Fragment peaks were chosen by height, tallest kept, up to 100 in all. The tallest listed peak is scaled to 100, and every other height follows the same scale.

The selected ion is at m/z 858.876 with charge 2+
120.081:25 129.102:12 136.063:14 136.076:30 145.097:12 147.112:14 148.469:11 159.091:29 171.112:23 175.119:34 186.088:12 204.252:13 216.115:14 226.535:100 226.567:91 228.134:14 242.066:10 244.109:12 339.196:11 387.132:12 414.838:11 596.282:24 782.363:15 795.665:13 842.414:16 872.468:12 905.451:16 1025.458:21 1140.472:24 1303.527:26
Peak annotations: {"175.12": "y1", "136.08": "immonium Y", "159.09": "immonium W", "1303.53": "y10", "1140.47": "y9", "596.28": "y5", "171.11": "b2", "1025.46": "y8", "782.36": "y6", "228.13": "b3"}
Leading candidate: VAGWYDNEWGYSNR [0.99]
Molecular formula: C78H101N21O24
Monoisotopic mass: 1715.7328 Da
Share of listed intensity explained: 36%
Bond coverage: 8 of 13
Residues the ladder does not order: V1-A2, N7-E8, G10-N13

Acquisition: Recorded for this sample: material: tomb wall material. Digested with trypsin. Recorded on Orbitrap Exploris 480.